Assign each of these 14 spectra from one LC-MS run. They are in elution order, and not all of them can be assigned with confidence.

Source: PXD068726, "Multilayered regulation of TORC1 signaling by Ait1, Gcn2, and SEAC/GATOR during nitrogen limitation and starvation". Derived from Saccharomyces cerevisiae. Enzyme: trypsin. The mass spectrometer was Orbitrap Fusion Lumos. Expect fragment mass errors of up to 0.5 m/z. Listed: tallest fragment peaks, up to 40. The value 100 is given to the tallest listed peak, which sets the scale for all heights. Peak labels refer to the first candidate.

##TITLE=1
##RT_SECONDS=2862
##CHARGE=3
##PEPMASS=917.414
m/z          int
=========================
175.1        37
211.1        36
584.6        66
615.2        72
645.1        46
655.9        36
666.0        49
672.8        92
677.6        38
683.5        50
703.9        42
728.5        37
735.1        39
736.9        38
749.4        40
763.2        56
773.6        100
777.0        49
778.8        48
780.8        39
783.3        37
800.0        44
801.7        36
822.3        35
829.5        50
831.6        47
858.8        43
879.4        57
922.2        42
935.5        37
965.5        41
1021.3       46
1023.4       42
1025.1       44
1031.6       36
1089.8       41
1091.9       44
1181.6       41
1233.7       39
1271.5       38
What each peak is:
y1 +R: 175.1
y16++: 831.6
y21++: 1091.9
b2 +LP: 211.1
b13: 1233.7
b18++: 858.8
y12-H3PO4: 1181.6
y20++ or y10-H3PO4: 1023.4
Candidates, best first:
  LPSSSPHSQAPSGHTASSSTNTS(+79.97)STTR | long shot, 25%
  LPSSSPHSQAPSGHTASSSTNTSS(+79.97)TTR | long shot, 20%
  LPSSSPHSQAPSGHTASSSTNT(+79.97)SSTTR | long shot, 10%
  LPSSSPHSQAPSGHTASSSTNTSST(+79.97)TR | long shot, 5%
The peaks do not settle the modification site.
Precursor neutral mass: 2749.220 Da

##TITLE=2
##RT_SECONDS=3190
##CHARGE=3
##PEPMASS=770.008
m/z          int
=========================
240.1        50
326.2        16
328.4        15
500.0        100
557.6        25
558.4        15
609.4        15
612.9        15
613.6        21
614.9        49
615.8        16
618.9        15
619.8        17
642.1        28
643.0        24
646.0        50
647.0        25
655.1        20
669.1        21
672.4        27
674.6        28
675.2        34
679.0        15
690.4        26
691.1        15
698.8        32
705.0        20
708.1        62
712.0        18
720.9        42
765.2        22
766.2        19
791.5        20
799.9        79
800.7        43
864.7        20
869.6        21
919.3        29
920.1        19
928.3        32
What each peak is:
y8++: 500.0
y9++ +D: 557.6
y10++ +D: 614.9
y11++ +D: 672.4
y12++ +A: 708.1
y14-H3PO4++: 799.9
y16-H3PO4++: 928.3
Candidates, best first:
  S(+79.97)TSQKS(+79.97)DADDDTLERKPVR | long shot, 35%
  STS(+79.97)QKS(+79.97)DADDDTLERKPVR | long shot, 30%
  ST(+79.97)SQKS(+79.97)DADDDTLERKPVR | long shot, 20%
  S(+79.97)TS(+79.97)QKSDADDDTLERKPVR | long shot, 5%
The peaks do not settle the modification site.
Precursor neutral mass: 2307.002 Da

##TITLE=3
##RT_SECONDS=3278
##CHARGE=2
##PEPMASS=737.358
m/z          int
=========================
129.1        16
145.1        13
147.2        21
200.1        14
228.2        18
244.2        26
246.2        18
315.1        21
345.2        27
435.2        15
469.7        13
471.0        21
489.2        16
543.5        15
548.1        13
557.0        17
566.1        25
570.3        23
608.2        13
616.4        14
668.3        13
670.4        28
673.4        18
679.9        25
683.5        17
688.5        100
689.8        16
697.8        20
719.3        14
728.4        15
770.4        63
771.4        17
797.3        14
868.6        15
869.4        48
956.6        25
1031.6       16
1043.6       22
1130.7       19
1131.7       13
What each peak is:
y1 +K: 147.2
y3 +PT: 345.2
y5 +RS(+79.97): 668.3
y7 +SL: 868.6
b2 +SG: 145.1
b3 +T: 246.2
y1-H2O: 129.1
y5-H3PO4: 570.3
y6-H3PO4: 683.5
y7-H3PO4: 770.4
y8-H3PO4: 869.4
y9-H3PO4: 956.6
y10-H3PO4: 1043.6
y11-H3PO4: 1130.7
y11-H3PO4++: 566.1
y12-H3PO4++: 616.4
b3-H2O: 228.2
b4-H2O: 315.1
b6-H2O: 489.2
b11-H3PO4: 1031.6
precursor-H3PO4++: 688.5
precursor-H2O++: 728.4
y7-H3PO4 iso1: 771.4
y11-H3PO4 iso1: 1131.7
Candidates, best first:
  SGTSSSVSLRS(+79.97)PTK | very likely, 95%
Mods: phosphorylation on S11
Calculated monoisotopic mass: 1472.6872 Da
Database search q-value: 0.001
Precursor neutral mass: 1472.701 Da

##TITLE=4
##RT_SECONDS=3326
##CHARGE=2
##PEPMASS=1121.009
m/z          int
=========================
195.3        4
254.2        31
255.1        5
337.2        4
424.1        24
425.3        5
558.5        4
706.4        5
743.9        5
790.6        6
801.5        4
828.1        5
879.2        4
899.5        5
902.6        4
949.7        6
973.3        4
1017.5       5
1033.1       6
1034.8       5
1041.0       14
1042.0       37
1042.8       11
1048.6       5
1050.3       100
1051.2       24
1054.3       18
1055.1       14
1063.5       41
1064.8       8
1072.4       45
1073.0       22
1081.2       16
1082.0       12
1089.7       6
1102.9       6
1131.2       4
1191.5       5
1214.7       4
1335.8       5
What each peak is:
y14: 1191.5
y16 +GS: 1335.8
b2 +RP: 254.2
b6: 706.4
b10: 1050.3
y11-NH3: 973.3
b3-H2O: 337.2
b4-H3PO4: 424.1
b11-H2O: 1089.7
b22-H3PO4++: 949.7
precursor-H3PO4++: 1072.4
b4-H3PO4 iso1: 425.3
b10 iso1: 1051.2
Candidates, best first:
  RPTS(+79.97)PSISGSGSGGNSPSSSAGAR | toss-up, 55%
  RPT(+79.97)SPSISGSGSGGNSPSSSAGAR | long shot, 10%
The peaks do not settle the modification site.
Precursor neutral mass: 2240.003 Da

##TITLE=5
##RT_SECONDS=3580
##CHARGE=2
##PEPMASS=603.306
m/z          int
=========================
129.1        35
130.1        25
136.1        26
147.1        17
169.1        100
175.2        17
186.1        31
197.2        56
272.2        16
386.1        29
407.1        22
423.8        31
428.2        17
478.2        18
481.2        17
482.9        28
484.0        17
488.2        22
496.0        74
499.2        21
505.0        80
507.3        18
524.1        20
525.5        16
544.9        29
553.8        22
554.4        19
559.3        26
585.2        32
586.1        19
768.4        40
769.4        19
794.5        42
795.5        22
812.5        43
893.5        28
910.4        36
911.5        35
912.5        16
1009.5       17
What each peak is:
y1 +K: 147.1
y8: 910.4
y9 +V: 1009.5
y10++ +P: 553.8
b2 +VP: 197.2
y1-H2O: 129.1
y8-H3PO4: 812.5
y10-H2O++: 544.9
b10-H3PO4++: 481.2
a2: 169.1
precursor-H3PO4++: 554.4
Candidates, best first:
  VPVSSITS(+79.97)HAK | likely, 80%
  VPVSSIT(+79.97)SHAK | long shot, 15%
The peaks do not settle the modification site.
Precursor neutral mass: 1204.597 Da

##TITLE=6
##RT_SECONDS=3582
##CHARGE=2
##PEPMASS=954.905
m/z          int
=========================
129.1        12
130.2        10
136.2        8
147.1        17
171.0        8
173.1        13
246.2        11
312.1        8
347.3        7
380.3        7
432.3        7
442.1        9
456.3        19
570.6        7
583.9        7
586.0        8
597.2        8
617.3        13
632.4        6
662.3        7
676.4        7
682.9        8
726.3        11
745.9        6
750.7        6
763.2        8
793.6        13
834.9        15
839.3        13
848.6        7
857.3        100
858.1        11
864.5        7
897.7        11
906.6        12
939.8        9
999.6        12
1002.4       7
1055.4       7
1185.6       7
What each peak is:
y1 +K: 147.1
y2 +V: 246.2
y3 +T: 347.3
y9: 1055.4
y10++ +D: 586.0
y1-H2O: 129.1
b2-H3PO4: 171.0
b10-H3PO4: 999.6
b13-H3PO4++: 676.4
a3: 312.1
a6: 597.2
Candidates, best first:
  S(+79.97)TAGNNNDSRANS(+79.97)ITVK | long shot, 30%
  ST(+79.97)AGNNNDSRANS(+79.97)ITVK | long shot, 25%
  S(+79.97)TAGNNNDS(+79.97)RANSITVK | long shot, 20%
  ST(+79.97)AGNNNDS(+79.97)RANSITVK | long shot, 15%
The peaks do not settle the modification site.
Precursor neutral mass: 1907.795 Da

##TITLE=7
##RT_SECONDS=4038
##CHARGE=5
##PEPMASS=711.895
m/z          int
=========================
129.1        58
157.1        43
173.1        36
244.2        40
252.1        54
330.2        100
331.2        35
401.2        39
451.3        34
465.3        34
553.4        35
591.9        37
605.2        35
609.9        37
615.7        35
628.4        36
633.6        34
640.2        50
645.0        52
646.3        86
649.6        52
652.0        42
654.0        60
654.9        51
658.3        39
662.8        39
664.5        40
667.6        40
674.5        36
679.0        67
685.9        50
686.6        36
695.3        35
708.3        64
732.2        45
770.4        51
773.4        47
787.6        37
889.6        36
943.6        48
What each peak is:
y5: 658.3
y6 +D: 773.4
b11++: 654.0
y1-H2O: 157.1
a2: 173.1
precursor-H2O^5: 708.3
Candidates, best first:
  EAM(+15.99)AIS(+79.97)EHNVKDDSDLS(+79.97)DKDNEYDEEKPR | long shot, 25%
  EAM(+15.99)AISEHNVKDDS(+79.97)DLS(+79.97)DKDNEYDEEKPR | long shot, 15%
  EAM(+15.99)AIS(+79.97)EHNVKDDS(+79.97)DLSDKDNEYDEEKPR | long shot, 15%
The peaks do not settle the modification site.
Precursor neutral mass: 3554.439 Da

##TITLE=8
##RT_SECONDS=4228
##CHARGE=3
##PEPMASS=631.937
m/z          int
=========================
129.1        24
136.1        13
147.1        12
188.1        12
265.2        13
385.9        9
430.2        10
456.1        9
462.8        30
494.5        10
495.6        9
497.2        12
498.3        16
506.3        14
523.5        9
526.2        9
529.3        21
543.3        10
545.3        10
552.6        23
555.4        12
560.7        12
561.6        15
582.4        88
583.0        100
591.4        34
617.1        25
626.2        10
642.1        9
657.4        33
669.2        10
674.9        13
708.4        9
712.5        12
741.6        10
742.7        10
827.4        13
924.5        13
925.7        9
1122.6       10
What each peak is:
y1 +K: 147.1
y4 +ERP: 529.3
y4++: 265.2
y5 +Q: 657.4
y6++ +L: 385.9
y7 +G: 827.4
y8 +P: 924.5
y8++: 462.8
y11++ +QES(+79.97): 674.9
y1-H2O: 129.1
y10-H3PO4: 1122.6
immonium Y: 136.1
y8 iso1: 925.7
Candidates, best first:
  NT(+79.97)SYQES(+79.97)PGLQERPK | likely, 65%
  NTS(+79.97)YQES(+79.97)PGLQERPK | long shot, 30%
The peaks do not settle the modification site.
Precursor neutral mass: 1892.789 Da

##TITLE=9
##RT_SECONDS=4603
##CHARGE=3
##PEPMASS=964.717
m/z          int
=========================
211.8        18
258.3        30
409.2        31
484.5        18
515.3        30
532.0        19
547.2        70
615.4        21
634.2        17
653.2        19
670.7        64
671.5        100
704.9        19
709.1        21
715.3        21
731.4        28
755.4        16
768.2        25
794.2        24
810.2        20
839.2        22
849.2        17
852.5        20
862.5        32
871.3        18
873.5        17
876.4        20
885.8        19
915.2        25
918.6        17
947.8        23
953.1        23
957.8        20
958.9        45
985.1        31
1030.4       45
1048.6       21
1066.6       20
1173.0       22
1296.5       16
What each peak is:
y3 +PHR: 409.2
b4: 547.2
b6 +PS: 731.4
y6-NH3: 715.3
b9-H3PO4: 1030.4
b18-H3PO4++: 953.1
precursor-H2O+++: 958.9
Candidates, best first:
  RFQDPSDS(+79.97)DLNDDGDSTGTGAAT(+79.97)PHR | toss-up, 40%
  RFQDPS(+79.97)DSDLNDDGDSTGTGAAT(+79.97)PHR | long shot, 10%
  RFQDPSDSDLNDDGDST(+79.97)GTGAAT(+79.97)PHR | long shot, 10%
  RFQDPSDS(+79.97)DLNDDGDSTGT(+79.97)GAATPHR | long shot, 10%
The peaks do not settle the modification site.
Precursor neutral mass: 2891.129 Da

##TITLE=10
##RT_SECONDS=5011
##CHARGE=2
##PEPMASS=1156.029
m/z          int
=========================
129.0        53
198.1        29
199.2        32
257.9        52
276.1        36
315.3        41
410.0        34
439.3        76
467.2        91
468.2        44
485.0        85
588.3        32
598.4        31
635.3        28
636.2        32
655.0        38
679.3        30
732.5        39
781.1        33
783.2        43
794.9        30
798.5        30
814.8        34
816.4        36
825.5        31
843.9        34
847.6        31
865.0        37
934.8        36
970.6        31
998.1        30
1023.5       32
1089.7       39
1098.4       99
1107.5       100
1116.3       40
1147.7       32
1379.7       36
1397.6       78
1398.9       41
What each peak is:
y2 +EK: 276.1
y3 +Y: 439.3
y7: 847.6
y12: 1397.6
y15++ +PPH: 865.0
b3 +KGE: 315.3
y1-H2O: 129.0
b7-H3PO4: 679.3
b16-H3PO4++: 814.8
b8-H3PO4 or y14++: 816.4
Candidates, best first:
  KGEST(+79.97)PPHPPENLSSSFYEK | toss-up, 55%
  KGES(+79.97)TPPHPPENLSSSFYEK | long shot, 25%
The peaks do not settle the modification site.
Precursor neutral mass: 2310.043 Da

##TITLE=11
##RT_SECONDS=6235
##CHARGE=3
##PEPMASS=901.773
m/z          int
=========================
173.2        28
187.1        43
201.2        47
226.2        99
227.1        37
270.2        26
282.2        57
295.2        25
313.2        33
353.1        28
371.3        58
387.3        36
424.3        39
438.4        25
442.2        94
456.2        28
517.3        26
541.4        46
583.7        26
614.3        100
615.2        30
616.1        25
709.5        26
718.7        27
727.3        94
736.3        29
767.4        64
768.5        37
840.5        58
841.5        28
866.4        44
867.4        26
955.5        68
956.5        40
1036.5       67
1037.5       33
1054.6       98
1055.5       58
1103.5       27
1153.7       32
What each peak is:
y3 +HSK: 371.3
y4 +A: 442.2
y6 +GD: 614.3
y7 +L: 727.3
y8 +I: 840.5
y9 +D: 955.5
y10 +V: 1054.6
y11 +V: 1153.7
b2 +VS: 187.1
b4 +LS: 387.3
b8: 866.4
b3-H2O: 282.2
b5-H3PO4: 456.2
b19-H2O++ or y10-H2O: 1036.5
y6 iso1: 615.2
y8 iso1: 841.5
b8 iso1: 867.4
y9 iso1: 956.5
y10 iso1: 1055.5
Candidates, best first:
  VSLSS(+79.97)PKSPQENDTVVDILGDAHSK | toss-up, 55%
  VSLSSPKS(+79.97)PQENDTVVDILGDAHSK | long shot, 35%
  VSLS(+79.97)SPKSPQENDTVVDILGDAHSK | long shot, 5%
The peaks do not settle the modification site.
Precursor neutral mass: 2702.297 Da

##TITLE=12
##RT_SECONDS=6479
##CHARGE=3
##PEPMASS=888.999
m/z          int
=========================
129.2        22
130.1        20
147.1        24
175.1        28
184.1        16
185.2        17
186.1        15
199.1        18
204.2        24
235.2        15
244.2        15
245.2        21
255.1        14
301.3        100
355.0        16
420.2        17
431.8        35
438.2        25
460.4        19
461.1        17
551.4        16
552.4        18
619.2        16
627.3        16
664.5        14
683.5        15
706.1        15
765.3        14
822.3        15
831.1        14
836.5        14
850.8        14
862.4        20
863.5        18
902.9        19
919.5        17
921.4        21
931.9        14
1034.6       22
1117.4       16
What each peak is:
y1 +K: 147.1
y2 +G: 204.2
y3 +P: 301.3
y4 +H: 438.2
y5 +L: 551.4
y6 +L: 664.5
y8 +PT: 862.4
y9 +G: 919.5
y9++: 460.4
y10 +D: 1034.6
y22+++: 850.8
y1-H2O: 129.2
a2: 255.1
y8++ or y12-H2O+++: 431.8
Candidates, best first:
  DS(+79.97)S(+79.97)NSEDSEDEEM(+15.99)DGPTLLHPGK | long shot, 25%
  DSSNS(+79.97)EDS(+79.97)EDEEM(+15.99)DGPTLLHPGK | long shot, 20%
  DS(+79.97)SNSEDS(+79.97)EDEEM(+15.99)DGPTLLHPGK | long shot, 15%
  DSS(+79.97)NSEDS(+79.97)EDEEM(+15.99)DGPTLLHPGK | long shot, 15%
The peaks do not settle the modification site.
Precursor neutral mass: 2663.975 Da

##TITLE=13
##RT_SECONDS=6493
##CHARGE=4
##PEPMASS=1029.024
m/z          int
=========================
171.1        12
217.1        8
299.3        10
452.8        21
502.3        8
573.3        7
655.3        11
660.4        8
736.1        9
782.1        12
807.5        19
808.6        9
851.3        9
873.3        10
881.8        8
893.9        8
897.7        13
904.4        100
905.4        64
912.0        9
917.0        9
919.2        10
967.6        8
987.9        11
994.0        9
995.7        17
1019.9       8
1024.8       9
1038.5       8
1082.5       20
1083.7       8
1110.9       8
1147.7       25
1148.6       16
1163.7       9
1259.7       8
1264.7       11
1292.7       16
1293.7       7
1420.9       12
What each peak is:
y5: 573.3
y6 +S: 660.4
y7 +F: 807.5
y8 +P: 904.4
y8++: 452.8
y11 +GSV: 1147.7
y15++: 782.1
b2 +AV: 171.1
b6: 655.3
b10: 995.7
b11 +S: 1082.5
b13 +PI: 1292.7
b14 +K: 1420.9
b17++ +S(+79.97)PT: 893.9
b19++ +SN: 994.0
b24+++: 851.3
a10: 967.6
a13 or b37-H2O+++: 1264.7
precursor-H2O++++: 1024.8
y7 iso1: 808.6
y8 iso1: 905.4
y11 iso1: 1148.6
b13 iso1: 1293.7
Candidates, best first:
  AVITNRPGSVSPIKS(+79.97)PTSNFTTNTTQSVGSVPFSAPTER | toss-up, 45%
  AVITNRPGSVSPIKSPTS(+79.97)NFTTNTTQSVGSVPFSAPTER | long shot, 10%
  AVITNRPGSVSPIKSPT(+79.97)SNFTTNTTQSVGSVPFSAPTER | long shot, 10%
  AVITNRPGSVSPIKSPTSNFTTNTTQS(+79.97)VGSVPFSAPTER | long shot, 5%
The peaks do not settle the modification site.
Precursor neutral mass: 4112.067 Da

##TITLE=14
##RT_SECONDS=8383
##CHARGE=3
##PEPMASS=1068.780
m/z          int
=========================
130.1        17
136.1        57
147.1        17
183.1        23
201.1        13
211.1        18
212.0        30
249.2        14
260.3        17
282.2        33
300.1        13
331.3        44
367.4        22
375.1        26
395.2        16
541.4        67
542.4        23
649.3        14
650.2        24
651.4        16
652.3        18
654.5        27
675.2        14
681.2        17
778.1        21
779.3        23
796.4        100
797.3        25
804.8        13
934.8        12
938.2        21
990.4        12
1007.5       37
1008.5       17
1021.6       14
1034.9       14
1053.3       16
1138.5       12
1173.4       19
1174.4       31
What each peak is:
y1 +K: 147.1
y2 +L: 260.3
y3 +A: 331.3
y5 +PL: 541.4
y6 +L: 654.5
b8: 796.4
b10 +PN: 1007.5
y1-NH3: 130.1
b8-NH3: 779.3
b10-NH3: 990.4
immonium Y: 136.1
y5 iso1: 542.4
b8 iso1: 797.3
b10 iso1: 1008.5
Candidates, best first:
  HSTLGNADPNYLNDDDES(+79.97)S(+79.97)DDDLPLALK | toss-up, 55%
  HSTLGNADPNY(+79.97)LNDDDESS(+79.97)DDDLPLALK | long shot, 15%
  HSTLGNADPNY(+79.97)LNDDDES(+79.97)SDDDLPLALK | long shot, 15%
The peaks do not settle the modification site.
Precursor neutral mass: 3203.318 Da